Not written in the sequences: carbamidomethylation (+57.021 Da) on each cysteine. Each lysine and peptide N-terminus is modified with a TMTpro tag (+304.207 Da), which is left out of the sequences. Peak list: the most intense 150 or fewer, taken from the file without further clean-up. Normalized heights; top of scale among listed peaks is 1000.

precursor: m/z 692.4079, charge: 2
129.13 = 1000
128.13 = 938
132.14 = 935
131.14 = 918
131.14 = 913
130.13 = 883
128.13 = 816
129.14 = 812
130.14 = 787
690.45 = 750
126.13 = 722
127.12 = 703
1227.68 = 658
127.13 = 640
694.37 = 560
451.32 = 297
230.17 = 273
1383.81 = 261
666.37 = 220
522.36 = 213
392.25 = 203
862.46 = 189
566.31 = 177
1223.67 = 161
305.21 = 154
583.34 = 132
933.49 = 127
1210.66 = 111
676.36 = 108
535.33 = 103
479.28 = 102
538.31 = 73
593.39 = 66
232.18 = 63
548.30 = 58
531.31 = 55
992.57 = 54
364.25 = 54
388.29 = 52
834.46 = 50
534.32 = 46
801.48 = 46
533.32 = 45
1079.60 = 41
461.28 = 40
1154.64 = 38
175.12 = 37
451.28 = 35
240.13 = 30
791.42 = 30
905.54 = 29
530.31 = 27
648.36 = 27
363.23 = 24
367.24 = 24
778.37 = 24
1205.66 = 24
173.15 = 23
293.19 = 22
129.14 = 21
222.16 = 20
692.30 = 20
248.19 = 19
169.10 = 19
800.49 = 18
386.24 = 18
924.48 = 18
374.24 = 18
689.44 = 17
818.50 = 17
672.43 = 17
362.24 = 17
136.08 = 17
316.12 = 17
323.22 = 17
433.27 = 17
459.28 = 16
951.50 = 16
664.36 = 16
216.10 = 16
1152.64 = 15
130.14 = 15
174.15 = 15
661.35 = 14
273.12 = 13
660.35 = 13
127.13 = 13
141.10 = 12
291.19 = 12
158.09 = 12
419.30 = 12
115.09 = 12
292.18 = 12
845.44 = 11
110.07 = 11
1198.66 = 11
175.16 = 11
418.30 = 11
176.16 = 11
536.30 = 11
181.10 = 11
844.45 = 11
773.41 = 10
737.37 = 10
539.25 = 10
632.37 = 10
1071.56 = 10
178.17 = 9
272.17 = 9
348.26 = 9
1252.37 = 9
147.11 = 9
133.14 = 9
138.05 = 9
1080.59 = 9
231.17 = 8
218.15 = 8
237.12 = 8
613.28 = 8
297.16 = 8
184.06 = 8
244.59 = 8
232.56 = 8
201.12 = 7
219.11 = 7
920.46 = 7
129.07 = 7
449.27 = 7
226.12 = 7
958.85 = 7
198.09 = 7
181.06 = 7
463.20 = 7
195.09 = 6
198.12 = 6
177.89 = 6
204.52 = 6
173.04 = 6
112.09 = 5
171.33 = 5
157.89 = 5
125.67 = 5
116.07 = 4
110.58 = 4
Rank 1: SSSQPAAK
Confidence: confident, 99%
Chemical formula: C47[13C]14H104N12[15N]4O19
Monoisotopic mass: 1382.8015 Da
Backbone bonds with an ion: 7 of 7
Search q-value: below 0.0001
Protein match: Metastasis-associated protein MTA2 (Mta2, Q9R190)
Location: 585-592
Taxon: Mus musculus
Residues whose order the peaks leave open: none
Peak labels: 126.13: reporter, 127.12: reporter, 127.13: reporter, 127.13: reporter, 128.13: reporter, 128.13: reporter, 129.13: reporter, 129.14: reporter, 129.14: reporter, 130.13: reporter, 130.14: reporter, 130.14: reporter, 131.14: reporter, 131.14: reporter, 132.14: reporter, 133.14: reporter, 141.10: int. PA-28, 169.10: int. PA, 198.09: int. SQ-18, 198.12: int. QP-28, 216.10: int. SQ, 226.12: int. QP, 240.13: int. PAA, 297.16: int. QPA, 305.21: tag ion, 364.25: a1, 392.25: b1, 451.28: a2, 451.32: y1, 479.28: b2, 522.36: y2, 538.31: a3, 548.30: b3-18, 566.31: b3, 593.39: y3, 666.37: a4, 672.43: y4-18, 676.36: b4-18, 690.45: y4, 694.37: b4, 773.41: b5-18, 791.42: b5, 801.48: y5-17, 818.50: y5, 834.46: a6, 844.45: b6-18, 845.44: b6-17, 862.46: b6, 905.54: y6, 933.49: b7, 992.57: y7, 1383.81: precursor

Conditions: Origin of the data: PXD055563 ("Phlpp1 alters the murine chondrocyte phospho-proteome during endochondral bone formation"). Biological source: Mus musculus. Recorded for this sample: material: chondrocytes; extract: total protein (unenriched); fraction: 05. Protein digestion was performed with trypsin. Instrument for these spectra: Orbitrap Fusion Lumos.